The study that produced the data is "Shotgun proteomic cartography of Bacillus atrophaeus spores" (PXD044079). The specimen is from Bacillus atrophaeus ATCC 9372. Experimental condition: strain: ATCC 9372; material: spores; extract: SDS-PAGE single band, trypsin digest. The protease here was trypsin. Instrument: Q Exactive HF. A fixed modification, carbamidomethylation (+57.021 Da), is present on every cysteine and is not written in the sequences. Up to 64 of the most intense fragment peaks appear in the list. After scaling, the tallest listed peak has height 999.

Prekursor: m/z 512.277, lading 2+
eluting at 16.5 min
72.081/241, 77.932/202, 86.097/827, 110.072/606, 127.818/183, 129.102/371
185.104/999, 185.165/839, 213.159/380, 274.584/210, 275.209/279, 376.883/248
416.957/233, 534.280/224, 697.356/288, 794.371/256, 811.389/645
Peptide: LVNYGSDKK
Assignment confidence: very strong, 99%
Also possible: -
PTMs: none
Formula: C45H74N12O15
Calculated monoisotopic mass: 1022.5397 Da
Intensity explained: 62%
Backbone bonds with an ion: 4 of 8
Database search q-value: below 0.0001
Organism: Bacillus atrophaeus
Precursor neutral mass: 1022.539 Da
Residues whose order the peaks leave open: L1-V2, G5-D7
Peak assignments: 275.209 (y2 +KK), 534.280 (y5 +GSD), 697.356 (y6 +Y), 811.389 (y7 +N), 213.159 (b2 +LV), 129.102 (y1-H2O), 794.371 (y7-NH3), 185.165 (a2), 72.081 (immonium V), 86.097 (immonium L/I)